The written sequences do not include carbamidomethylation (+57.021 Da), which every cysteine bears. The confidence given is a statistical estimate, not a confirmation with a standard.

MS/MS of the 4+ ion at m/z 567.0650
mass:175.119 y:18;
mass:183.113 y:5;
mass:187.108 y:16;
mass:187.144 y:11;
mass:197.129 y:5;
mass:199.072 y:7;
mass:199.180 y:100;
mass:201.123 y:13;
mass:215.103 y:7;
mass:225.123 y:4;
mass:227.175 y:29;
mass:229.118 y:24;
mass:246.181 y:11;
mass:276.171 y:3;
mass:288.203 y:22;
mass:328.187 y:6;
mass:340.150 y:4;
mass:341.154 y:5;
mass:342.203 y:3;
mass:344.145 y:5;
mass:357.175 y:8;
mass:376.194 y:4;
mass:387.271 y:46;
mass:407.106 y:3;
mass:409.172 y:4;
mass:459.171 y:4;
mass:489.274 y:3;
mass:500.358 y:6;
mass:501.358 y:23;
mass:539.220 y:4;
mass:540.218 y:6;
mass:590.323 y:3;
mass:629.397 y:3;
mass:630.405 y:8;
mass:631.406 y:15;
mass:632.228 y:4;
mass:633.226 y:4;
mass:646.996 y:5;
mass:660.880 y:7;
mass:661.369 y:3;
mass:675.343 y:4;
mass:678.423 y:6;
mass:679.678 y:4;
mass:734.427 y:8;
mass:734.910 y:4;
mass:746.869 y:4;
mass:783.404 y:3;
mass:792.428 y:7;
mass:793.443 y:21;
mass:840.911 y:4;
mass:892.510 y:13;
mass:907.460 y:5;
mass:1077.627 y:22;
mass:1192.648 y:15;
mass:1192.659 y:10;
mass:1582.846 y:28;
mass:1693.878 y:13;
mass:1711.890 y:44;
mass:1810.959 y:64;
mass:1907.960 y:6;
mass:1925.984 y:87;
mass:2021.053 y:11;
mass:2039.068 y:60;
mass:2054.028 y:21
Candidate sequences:
1) LILDVEDFKN[Deamidated]GKVDTAFIVK | 98%
Mods: deamidation on N10
Chemical formula: C105H169N23O32
Precursor error: +0.2 ppm
Share of listed intensity explained: 66%
Precursor neutral mass: 2264.231 Da
Order taken from the database: D7-F8, G11-K12, T15-I18, V19-K20
Fragment ions:
mass:175.119 y:18 ann:?;
mass:183.113 y:5 ann:?;
mass:187.108 y:16 ann:internal DV-CO;
mass:187.144 y:11 ann:?;
mass:197.129 y:5 ann:?;
mass:199.072 y:7 ann:?;
mass:199.180 y:100 ann:a2+;
mass:201.123 y:13 ann:internal LD-CO;
mass:215.103 y:7 ann:internal DV;
mass:225.123 y:4 ann:?;
mass:227.175 y:29 ann:b2+;
mass:229.118 y:24 ann:internal LD;
mass:246.181 y:11 ann:y2+;
mass:276.171 y:3 ann:internal FK;
mass:288.203 y:22 ann:?;
mass:328.187 y:6 ann:internal LDV;
mass:340.150 y:4 ann:?;
mass:341.154 y:5 ann:?;
mass:342.203 y:3 ann:internal ILD;
mass:344.145 y:5 ann:internal DVE;
mass:357.175 y:8 ann:?;
mass:376.194 y:4 ann:?;
mass:387.271 y:46 ann:?;
mass:407.106 y:3 ann:?;
mass:409.172 y:4 ann:?;
mass:459.171 y:4 ann:internal DVED;
mass:489.274 y:3 ann:?;
mass:500.358 y:6 ann:?;
mass:501.358 y:23 ann:?;
mass:539.220 y:4 ann:?;
mass:540.218 y:6 ann:?;
mass:590.323 y:3 ann:?;
mass:629.397 y:3 ann:?;
mass:630.405 y:8 ann:?;
mass:631.406 y:15 ann:?;
mass:632.228 y:4 ann:?;
mass:633.226 y:4 ann:?;
mass:646.996 y:5 ann:?;
mass:660.880 y:7 ann:y12++;
mass:661.369 y:3 ann:?;
mass:675.343 y:4 ann:?;
mass:678.423 y:6 ann:y6+;
mass:679.678 y:4 ann:?;
mass:734.427 y:8 ann:?;
mass:734.910 y:4 ann:?;
mass:746.869 y:4 ann:?;
mass:783.404 y:3 ann:?;
mass:792.428 y:7 ann:?;
mass:793.443 y:21 ann:y7+;
mass:840.911 y:4 ann:?;
mass:892.510 y:13 ann:y8+;
mass:907.460 y:5 ann:?;
mass:1077.627 y:22 ann:y10+;
mass:1192.648 y:15 ann:?;
mass:1192.659 y:10 ann:y11+;
mass:1582.846 y:28 ann:y14+;
mass:1693.878 y:13 ann:y15-H2O+;
mass:1711.890 y:44 ann:y15+;
mass:1810.959 y:64 ann:y16+;
mass:1907.960 y:6 ann:y17-H2O+;
mass:1925.984 y:87 ann:y17+;
mass:2021.053 y:11 ann:y18-H2O+;
mass:2039.068 y:60 ann:y18+;
mass:2054.028 y:21 ann:?

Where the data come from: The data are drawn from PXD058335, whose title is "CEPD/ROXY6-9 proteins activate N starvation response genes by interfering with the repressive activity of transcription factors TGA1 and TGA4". organism=Arabidopsis thaliana. Sample details: strain: Col-0; material: root; treatment: biotin 150 µM, 1 h; extract: streptavidin pull-down of biotinylated proteins. Proteins were digested with trypsin. Mass spectrometer: Q Exactive HF. Note that fragments of known charge are reported as if singly charged.